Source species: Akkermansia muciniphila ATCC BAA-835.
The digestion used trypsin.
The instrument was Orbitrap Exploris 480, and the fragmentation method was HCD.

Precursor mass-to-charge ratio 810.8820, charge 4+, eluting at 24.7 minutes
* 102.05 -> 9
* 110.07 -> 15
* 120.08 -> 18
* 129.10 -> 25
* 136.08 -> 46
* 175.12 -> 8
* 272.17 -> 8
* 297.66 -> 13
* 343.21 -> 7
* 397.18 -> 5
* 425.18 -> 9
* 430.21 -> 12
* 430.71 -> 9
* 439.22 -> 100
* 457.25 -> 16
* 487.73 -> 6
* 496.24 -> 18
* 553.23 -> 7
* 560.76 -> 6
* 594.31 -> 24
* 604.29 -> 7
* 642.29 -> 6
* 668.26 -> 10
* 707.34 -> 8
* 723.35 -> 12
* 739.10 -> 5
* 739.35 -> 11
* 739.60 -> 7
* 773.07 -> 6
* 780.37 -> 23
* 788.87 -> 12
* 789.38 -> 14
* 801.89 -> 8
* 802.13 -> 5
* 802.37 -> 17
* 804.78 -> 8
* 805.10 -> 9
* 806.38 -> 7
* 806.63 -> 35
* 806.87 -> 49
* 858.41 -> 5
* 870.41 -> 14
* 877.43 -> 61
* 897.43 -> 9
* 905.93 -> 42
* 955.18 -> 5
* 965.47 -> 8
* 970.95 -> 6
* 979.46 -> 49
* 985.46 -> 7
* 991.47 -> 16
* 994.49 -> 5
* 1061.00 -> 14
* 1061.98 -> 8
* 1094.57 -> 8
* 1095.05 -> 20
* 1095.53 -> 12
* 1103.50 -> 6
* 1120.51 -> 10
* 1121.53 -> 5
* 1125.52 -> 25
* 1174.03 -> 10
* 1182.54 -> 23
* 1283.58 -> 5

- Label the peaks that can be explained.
  - 102.05: immonium E
- 110.07: immonium H
- 120.08: immonium F
- 136.08: immonium Y
- 175.12: y1
- 272.17: y2
- 297.66: y5++
- 343.21: y3
- 397.18: a4
- 425.18: b4
- 430.21: y8-H2O++
- 430.71: y8-NH3++
- 439.22: y8++
- 457.25: y4
- 487.73: y9-NH3++
- 496.24: y9++
- 553.23: b5
- 560.76: y10++
- 594.31: y5
- 604.29: b15+++
- 642.29: y11++
- 668.26: b6
- 707.34: b12++
- 723.35: y6
- 739.10: y24++++
- 739.35: y24++++ isotope
- 739.60: y24++++ 2nd isotope
- 780.37: y7
- 788.87: b13++
- 806.38: precursor-H2O++++
- 806.63: precursor-NH3++++
- 806.87: precursor-NH3++++ isotope
- 858.41: y21+++
- 870.41: b14++
- 877.43: y8
- 897.43: b15-NH3++
- 905.93: b15++
- 970.95: y16++
- 979.46: b16++
- 991.47: y9
- 1061.00: b17++
- 1103.50: y10-NH3
- 1120.51: y10
- 1125.52: b18++
- 1174.03: b19-NH3++
- 1182.54: b19++
- 1283.58: y11

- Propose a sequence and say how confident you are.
  TGEHQDFKNRSLYYAFYENPGEHNAPR (firm, 99%)